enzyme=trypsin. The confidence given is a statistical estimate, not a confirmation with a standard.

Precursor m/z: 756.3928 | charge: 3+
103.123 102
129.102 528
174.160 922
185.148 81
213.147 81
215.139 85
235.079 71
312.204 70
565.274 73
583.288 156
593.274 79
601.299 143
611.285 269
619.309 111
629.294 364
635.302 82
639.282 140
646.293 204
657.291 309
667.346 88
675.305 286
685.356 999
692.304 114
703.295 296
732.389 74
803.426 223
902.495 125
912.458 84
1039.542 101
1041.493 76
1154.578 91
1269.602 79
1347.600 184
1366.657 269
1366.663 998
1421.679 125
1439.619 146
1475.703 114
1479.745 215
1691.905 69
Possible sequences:
- ELSM(+15.99)VVLLPDDHVALSEVER (secure)
Modifications: oxidation on M4
Calculated mass: 2266.1515 Da
Precursor mass error: +2.2 ppm
Order not shown by the fragments: E1-V5, V6-L7, S16-R20
Assigned peaks: {"a2": 215.139, "y5-18": 601.299, "y5": 619.309, "y11(2+)": 635.302, "y6": 732.389, "y7": 803.426, "y8": 902.495, "y9": 1039.542, "y10": 1154.578, "y11": 1269.602, "y12": 1366.657, "y13": 1479.745, "y15": 1691.905}